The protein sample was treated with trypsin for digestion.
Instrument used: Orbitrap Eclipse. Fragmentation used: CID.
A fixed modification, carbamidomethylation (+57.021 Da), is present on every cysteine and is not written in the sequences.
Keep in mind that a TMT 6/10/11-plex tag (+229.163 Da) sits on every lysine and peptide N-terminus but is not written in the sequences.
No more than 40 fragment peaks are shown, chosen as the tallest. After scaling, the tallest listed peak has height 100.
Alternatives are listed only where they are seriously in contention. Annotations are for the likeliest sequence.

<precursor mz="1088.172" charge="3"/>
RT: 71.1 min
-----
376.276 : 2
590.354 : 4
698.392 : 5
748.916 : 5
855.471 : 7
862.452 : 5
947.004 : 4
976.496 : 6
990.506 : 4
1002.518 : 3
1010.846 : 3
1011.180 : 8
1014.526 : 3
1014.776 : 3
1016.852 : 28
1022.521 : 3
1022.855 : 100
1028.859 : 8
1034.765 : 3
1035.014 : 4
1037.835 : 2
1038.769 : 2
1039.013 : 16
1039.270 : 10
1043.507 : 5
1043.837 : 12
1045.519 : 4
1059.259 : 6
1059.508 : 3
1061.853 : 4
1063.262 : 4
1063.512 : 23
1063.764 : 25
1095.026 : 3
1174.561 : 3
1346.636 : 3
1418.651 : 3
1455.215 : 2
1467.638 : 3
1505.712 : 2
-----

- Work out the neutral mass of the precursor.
  Computed: 3261.494 Da. Method: (m/z − 1.00728) × 3.

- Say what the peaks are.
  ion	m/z
y1	376.276
y6(2+)	590.354
y8(2+)	698.392
y9(2+)	748.916
y11(2+)	855.471
y21(2+)	1467.638
b6	862.452
b7	976.496
y13-98(2+)	947.004
y15-98(2+)	1095.026
y19-98(2+)	1346.636
y21-98(2+)	1418.651
b8-98	1045.519
b9-98	1174.561

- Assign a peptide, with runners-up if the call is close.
  VSGPYENS(ph)ENS(ph)NVTSESEETKK, strong, 95%